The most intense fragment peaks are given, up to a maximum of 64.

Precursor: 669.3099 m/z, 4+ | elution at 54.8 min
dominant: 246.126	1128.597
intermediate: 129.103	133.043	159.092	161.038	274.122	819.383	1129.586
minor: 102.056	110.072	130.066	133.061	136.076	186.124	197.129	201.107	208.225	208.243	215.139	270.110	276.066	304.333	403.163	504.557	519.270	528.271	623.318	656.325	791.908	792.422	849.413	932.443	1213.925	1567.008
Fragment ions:
  519.270 y_4
  656.325 y_5
  819.383 y_6
  1128.597 y_9
  791.908 y_14++
  528.271 y_14+++
  849.413 y_15++
  274.122 b_2
  403.163 b_3
  133.043 a_1
  246.126 a_2
  186.124 int(GK)
  197.129 int(PV)
  270.110 int(DGP)
  276.066 int(DC[Carbamidomethyl])
  102.056 imm(E)
  110.072 imm(H)
  136.076 imm(Y)
  159.092 imm(W)
Best candidate: C[Carbamidomethyl]IELDC[Carbamidomethyl]WDGPDGKPVIYHGWTR
Confidence in the match: 0.90
Modifications: carbamidomethylation on C1 and carbamidomethylation on C6 | Formula: C119H172N32O35S2 | Mass error: +0.0 ppm | Backbone bonds with an ion: 8 of 21 | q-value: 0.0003 | From protein: 1-phosphatidylinositol 4,5-bisphosphate phosphodiesterase gamma-2 (PLCG2, P16885) | Protein's organism: Homo sapiens | Precursor neutral mass: 2673.210 Da | Order not shown by the fragments: C1-I2, L4-W7, G9-K13, P14-I16, G19-R22

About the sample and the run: In terms of species, the sample is from Homo sapiens. Cleavage enzyme: trypsin. Spectra were acquired on Q Exactive HF.